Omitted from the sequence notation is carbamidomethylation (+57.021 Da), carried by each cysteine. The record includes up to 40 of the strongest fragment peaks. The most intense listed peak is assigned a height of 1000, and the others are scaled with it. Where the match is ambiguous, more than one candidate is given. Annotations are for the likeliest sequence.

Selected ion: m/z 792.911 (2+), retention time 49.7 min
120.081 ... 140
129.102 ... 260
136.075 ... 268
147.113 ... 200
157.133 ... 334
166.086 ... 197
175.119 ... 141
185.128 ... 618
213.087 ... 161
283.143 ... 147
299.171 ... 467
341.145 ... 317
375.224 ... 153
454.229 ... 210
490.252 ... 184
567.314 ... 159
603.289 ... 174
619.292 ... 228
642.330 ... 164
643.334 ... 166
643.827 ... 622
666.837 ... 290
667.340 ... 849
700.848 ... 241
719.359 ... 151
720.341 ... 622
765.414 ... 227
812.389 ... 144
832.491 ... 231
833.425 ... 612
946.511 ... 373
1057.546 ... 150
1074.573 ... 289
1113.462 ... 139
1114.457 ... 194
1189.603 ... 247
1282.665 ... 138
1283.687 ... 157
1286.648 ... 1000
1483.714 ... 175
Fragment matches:
- 147.113: y1 +K
- 375.224: y3 +VE
- 490.252: y4 +D
- 619.292: y5 +Q(+0.98)
- 720.341: y6 +T
- 833.425: y7 +L
- 946.511: y8 +L
- 1074.573: y9 +Q
- 1189.603: y10 +D
- 1286.648: y11 +P
- 643.827: y11++
- 700.848: y12++ +N
- 185.128: b2 +IA
- 299.171: b3 +N
- 129.102: y1-H2O
- 1057.546: y9-NH3
- 157.133: a2
- 213.087: internal PD
- 283.143: internal ANP
- 341.145: internal PDQ
- 454.229: internal PDQL
- 567.314: internal PDQLL
Assignment: IANPDQLLTQ(+0.98)DVEK
Conf.: 0.99
Calculated mass: 1583.8043 Da | Cleavages seen: 11 of 13 | Protein match: ATP-binding cassette sub-family D member 3 (ABCD3, P28288) | Neutral mass: 1583.807 Da | Order taken from the database: I1-A2, V12-E13

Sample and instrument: This one is from Homo sapiens. Protein digestion was performed with trypsin. Fragmentation type: HCD.